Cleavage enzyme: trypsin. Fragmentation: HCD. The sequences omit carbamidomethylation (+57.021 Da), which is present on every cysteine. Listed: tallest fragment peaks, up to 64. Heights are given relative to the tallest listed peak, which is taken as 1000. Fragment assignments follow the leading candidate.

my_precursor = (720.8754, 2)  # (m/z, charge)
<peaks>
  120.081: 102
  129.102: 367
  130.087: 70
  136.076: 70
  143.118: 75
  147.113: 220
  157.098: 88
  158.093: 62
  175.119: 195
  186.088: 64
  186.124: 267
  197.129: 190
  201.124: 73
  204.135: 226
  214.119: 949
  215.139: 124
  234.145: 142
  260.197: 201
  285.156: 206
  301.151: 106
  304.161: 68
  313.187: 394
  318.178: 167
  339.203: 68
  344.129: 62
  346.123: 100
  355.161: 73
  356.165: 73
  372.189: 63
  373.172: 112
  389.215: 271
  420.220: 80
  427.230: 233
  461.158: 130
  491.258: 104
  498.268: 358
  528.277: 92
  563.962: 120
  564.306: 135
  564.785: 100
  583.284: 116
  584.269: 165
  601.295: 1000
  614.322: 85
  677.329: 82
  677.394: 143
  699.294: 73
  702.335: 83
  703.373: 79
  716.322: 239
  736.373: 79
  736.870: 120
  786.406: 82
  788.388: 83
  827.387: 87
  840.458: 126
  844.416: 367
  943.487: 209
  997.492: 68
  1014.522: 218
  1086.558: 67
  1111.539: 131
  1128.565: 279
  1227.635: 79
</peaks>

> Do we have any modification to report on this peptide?
Yes, the peptide bears carbamylation on the N-terminus.

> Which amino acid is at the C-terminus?
The residue is lysine (K).

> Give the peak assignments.
147.113 = y(1)+ | 204.135 = y(2)+ | 318.178 = y(3)+ | 389.215 = y(4)+ | 601.295 = y(6)+ | 716.322 = y(7)+ | 844.416 = y(8)+ | 943.487 = y(9)+ | 1014.522 = y(10)+ | 1128.565 = y(11)+ | 564.785 = y(11)++ | 1227.635 = y(12)+ | 614.322 = y(12)++ | 214.119 = b(2)+ | 313.187 = b(3)+ | 427.230 = b(4)+ | 498.268 = b(5)+ | 840.458 = b(8)+ | 129.102 = y(1)-H2O+ | 130.087 = y(1)-NH3+ | 301.151 = y(3)-NH3+ | 372.189 = y(4)-NH3+ | 583.284 = y(6)-H2O+ | 584.269 = y(6)-NH3+ | 699.294 = y(7)-NH3+ | 827.387 = y(8)-NH3+ | 997.492 = y(10)-NH3+ | 1111.539 = y(11)-NH3+ | 186.124 = a(2)+ | 158.093 = int. NA-CO | 186.088 = int. NA | 285.156 = int. VNA

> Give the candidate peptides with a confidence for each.
(carb)-GIVNAVKDPDANGK
Certainty: 99%

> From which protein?
NADH dehydrogenase [ubiquinone] 1 alpha subcomplex subunit 9, mitochondrial (NDUFA9, Q16795), residues 248 to 261.

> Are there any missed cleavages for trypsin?
After K7; 1 in total.

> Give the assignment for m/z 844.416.
The ion observed at m/z 844.416 is y(8)+. It represents the last 8 residues (KDPDANGK), charge 1+.

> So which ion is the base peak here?
The annotation at m/z 601.295 is y(6)+, which stands for the last 6 residues (PDANGK), charge 1+.